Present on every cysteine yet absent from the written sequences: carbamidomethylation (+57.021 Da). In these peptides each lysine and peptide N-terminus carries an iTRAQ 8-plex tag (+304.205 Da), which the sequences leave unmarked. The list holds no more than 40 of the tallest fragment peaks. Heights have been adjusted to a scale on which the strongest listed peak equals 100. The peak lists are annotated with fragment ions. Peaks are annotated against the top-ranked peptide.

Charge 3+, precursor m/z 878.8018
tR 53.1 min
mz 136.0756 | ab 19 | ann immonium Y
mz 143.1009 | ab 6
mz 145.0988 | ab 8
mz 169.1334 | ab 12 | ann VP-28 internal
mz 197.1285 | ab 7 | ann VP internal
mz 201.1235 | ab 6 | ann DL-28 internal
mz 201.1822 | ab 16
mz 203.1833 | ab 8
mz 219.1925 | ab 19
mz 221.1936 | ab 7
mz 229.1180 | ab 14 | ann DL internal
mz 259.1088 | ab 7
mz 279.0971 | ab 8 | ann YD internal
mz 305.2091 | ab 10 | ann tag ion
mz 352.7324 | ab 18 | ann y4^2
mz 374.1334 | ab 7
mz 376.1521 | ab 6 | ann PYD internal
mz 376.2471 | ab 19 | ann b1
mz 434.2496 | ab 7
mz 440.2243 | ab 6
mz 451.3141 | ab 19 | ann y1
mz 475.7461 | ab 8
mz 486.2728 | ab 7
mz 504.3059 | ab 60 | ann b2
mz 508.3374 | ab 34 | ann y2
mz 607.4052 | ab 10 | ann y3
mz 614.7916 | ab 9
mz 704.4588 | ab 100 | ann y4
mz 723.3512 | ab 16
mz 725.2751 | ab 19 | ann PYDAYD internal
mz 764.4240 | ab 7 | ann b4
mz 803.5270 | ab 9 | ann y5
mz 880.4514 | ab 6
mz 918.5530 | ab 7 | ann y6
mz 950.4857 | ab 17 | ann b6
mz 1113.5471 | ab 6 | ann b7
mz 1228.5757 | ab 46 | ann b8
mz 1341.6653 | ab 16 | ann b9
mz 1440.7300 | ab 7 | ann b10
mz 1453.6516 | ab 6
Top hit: AQPYDAYDLVEFDVPVGK
Probability correct: 99%
Competing matches: none
Formula: C108[13C]14H184N26[15N]2O36; Monoisotopic mass: 2633.3838 Da; Intensity explained: 77%; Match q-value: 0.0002; Residues the ladder does not order: P3-Y4, D5-A6, E11-F12

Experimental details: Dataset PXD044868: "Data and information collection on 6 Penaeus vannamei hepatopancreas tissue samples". The specimen is from Penaeus vannamei. The sample: material: hepatopancreas; treatment: white spot syndrome virus infection; time: 12 h post infection. Enzyme: trypsin. MS instrument: Q Exactive HF.